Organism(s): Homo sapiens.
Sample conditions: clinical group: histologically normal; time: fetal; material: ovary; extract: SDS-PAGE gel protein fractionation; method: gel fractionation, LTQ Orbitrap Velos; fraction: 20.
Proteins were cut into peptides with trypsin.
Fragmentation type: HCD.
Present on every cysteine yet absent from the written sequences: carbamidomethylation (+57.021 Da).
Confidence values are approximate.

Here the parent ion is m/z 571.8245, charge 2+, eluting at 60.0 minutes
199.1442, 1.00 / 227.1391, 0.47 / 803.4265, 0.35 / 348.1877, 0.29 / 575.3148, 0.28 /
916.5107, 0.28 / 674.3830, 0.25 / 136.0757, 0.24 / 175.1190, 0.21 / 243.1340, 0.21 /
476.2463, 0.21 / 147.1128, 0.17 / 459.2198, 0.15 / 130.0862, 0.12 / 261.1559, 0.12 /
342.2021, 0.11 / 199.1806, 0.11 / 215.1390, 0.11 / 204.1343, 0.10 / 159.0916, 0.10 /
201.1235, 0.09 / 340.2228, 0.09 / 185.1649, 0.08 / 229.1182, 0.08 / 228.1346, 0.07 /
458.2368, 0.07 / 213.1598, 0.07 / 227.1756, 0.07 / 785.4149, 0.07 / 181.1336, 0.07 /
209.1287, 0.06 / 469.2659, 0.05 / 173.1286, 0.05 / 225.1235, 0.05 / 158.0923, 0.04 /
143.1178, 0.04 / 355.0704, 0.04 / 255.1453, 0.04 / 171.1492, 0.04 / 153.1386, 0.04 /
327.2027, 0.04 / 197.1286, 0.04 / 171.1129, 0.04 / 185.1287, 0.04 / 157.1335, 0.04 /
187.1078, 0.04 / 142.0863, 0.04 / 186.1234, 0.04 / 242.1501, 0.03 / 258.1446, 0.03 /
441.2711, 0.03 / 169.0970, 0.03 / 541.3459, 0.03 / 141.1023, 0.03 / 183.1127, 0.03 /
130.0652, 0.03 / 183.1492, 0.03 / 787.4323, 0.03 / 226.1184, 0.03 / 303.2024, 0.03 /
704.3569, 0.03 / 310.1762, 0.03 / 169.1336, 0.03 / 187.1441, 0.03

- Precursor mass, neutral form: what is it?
  Result 1141.634 Da; calc: (m/z − 1.00728) × 2.

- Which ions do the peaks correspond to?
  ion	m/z
y1 +K	147.1128
y2 +G	204.1343
y3 +G	261.1559
y4 +S	348.1877
y5 +Q	476.2463
y6 +V	575.3148
y7 +V	674.3830
y8 +E	803.4265
y9 +L	916.5107
b2 +[+42.0106]-AL	227.1391
b3 +L	340.2228
b4 +E	469.2659
y1-NH3	130.0862
y2-H2O	186.1234
y2-NH3	187.1078
y5-H2O	458.2368
y5-NH3	459.2198
y8-H2O	785.4149
b2-H2O	209.1287
a2	199.1442
a4	441.2711
internal-LL-CO	199.1806
internal-EV-CO	201.1235
internal-LE-CO	215.1390
internal-LE-H2O	225.1235
internal-LL	227.1756
internal-VQ	228.1346
internal-EV	229.1182
internal-LE	243.1340
internal-VVQ	327.2027
internal-LEV	342.2021

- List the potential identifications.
  [+42.0106]-ALLEVVQSGGK
Chance of being right: 99%